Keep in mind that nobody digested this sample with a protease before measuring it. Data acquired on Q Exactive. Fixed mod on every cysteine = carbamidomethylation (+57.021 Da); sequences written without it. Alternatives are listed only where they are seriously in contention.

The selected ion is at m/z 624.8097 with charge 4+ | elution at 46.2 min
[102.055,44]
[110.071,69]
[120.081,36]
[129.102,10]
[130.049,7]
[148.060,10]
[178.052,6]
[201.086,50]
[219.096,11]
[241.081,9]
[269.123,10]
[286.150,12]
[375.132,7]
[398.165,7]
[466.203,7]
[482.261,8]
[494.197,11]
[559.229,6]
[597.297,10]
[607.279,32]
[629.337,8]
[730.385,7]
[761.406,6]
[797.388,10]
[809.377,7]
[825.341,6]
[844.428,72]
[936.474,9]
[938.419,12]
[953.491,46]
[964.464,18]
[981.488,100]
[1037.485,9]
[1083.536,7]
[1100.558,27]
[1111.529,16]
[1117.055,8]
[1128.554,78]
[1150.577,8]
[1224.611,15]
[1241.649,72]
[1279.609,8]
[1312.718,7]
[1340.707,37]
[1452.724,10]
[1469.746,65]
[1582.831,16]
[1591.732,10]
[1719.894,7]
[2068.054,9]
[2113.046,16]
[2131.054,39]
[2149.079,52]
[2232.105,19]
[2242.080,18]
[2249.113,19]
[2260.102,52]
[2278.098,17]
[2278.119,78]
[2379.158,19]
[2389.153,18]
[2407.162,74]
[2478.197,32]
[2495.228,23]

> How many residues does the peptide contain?
It contains 21 residues.

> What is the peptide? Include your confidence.
ERPVFTNHFLVELHKDGEEEA 0.98

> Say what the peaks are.
ion	m/z
a1	102.055
imm. H	110.071
imm. F	120.081
y2-H2O	201.086
y2	219.096
b2-NH3	269.123
b2	286.150
b5	629.337
b6	730.385
b7	844.428
a8	953.491
b8-NH3	964.464
b8	981.488
a9	1100.558
b9-NH3	1111.529
b9	1128.554
b10-NH3	1224.611
b10	1241.649
a11	1312.718
b11	1340.707
b12-NH3	1452.724
b12	1469.746
b13	1582.831
b14	1719.894
b18-H2O	2131.054
b18	2149.079
b19-H2O	2260.102
b19	2278.119
a20	2379.158
b20-H2O	2389.153
b20	2407.162

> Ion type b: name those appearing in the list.
b2, b5, b6, b7, b8, b9, b10, b11, b12, b13, b14, b18, b19 and b20.

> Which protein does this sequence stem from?
Neuroendocrine convertase 2 (Pcsk2, P21661, Mus musculus), residues 25 to 45.

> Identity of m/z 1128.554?
The ion b9 accounts for m/z 1128.554: the first 9 residues (ERPVFTNHF), charge 1+.